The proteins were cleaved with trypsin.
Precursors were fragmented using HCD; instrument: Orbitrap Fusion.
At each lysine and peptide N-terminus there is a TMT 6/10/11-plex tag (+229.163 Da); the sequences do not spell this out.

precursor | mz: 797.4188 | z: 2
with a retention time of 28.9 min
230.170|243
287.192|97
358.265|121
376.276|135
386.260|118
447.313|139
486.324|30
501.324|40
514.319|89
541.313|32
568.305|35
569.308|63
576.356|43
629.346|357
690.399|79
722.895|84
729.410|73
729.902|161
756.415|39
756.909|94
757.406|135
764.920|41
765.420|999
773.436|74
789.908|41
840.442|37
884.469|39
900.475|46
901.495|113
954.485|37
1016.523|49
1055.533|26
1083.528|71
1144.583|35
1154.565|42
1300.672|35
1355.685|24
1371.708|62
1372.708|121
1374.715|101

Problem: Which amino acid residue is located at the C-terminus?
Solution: K, lysine.

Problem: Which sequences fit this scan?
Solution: {"GVQDQM(+15.99)NEAK": 0.99}

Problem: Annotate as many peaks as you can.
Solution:
230.17,cleaved tag
287.19,b1
358.27,a2
376.28,y1
386.26,b2
447.31,y2
486.32,a3
514.32,b3
576.36,y3
629.35,b4
690.40,y4
729.41,a5
757.41,b5
765.42,p-CH4SO(2+)
773.44,y5-CH4SO
840.44,b6-CH4SO
901.50,y6-CH4SO
954.49,b7-CH4SO
1016.52,y7-CH4SO
1083.53,b8-CH4SO
1144.58,y8-CH4SO
1154.57,b9-CH4SO

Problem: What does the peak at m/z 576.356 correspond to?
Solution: m/z 576.356 is assigned as y3, that is, the last 3 residues (EAK), charge 1+.

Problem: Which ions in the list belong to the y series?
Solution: y1, y2, y3 and y4.

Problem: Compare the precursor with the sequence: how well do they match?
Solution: A theoretical m/z of 797.4190 puts the error at -0.2 ppm.